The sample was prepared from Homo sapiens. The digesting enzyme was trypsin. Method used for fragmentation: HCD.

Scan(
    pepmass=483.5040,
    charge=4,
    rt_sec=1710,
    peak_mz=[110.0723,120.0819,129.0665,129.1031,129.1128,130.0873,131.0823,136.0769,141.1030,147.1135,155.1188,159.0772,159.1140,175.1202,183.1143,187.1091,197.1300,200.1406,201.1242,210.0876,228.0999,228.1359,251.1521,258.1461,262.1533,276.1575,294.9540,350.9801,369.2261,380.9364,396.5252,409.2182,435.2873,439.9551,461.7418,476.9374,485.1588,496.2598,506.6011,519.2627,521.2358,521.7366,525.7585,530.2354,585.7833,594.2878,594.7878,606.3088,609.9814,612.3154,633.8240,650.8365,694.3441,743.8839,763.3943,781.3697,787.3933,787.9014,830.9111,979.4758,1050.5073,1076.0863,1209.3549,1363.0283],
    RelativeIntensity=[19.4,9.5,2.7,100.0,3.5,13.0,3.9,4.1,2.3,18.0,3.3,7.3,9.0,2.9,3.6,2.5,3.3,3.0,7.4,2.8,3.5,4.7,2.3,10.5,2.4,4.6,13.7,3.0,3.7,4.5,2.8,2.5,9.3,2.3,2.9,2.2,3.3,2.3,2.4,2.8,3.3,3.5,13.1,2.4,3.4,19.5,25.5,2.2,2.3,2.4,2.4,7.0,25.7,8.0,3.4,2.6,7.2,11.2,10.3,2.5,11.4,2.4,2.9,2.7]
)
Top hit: AKASSVSLHAERTWMEK
Posterior probability: 0.99
Competing matches: none found
PTMs: none | Chemical formula: C83H135N25O26S | Calculated monoisotopic mass: 1929.9731 Da | Share of listed intensity explained: 68% | From protein: piRNA biogenesis protein EXD1 (EXD1, Q8NHP7) | Protein positions: 23-39 | Taxon: Homo sapiens | Measured neutral mass: 1929.987 Da
Peak labels:
129.1031	y_1-18
694.3441	y_11(2+)
594.7878	y_9(2+) 13C
594.2878	y_9(2+)
110.0723	H immonium
147.1135	y_1
525.7585	y_8(2+)
130.0873	y_1-17
1050.5073	y_8
787.9014	y_13(2+) 13C
258.1461	y_2-18
830.9111	y_14(2+)
743.8839	y_12(2+)
787.3933	y_13(2+)
650.8365	y_10(2+)
276.1575	y_2
183.1143	b_2-17
129.1128	R immonium
585.7833	y_9-17(2+)
200.1406	b_2
396.5252	y_9(3+)
409.2182	internal SLHA
979.4758	y_7
496.2598	y_12(3+)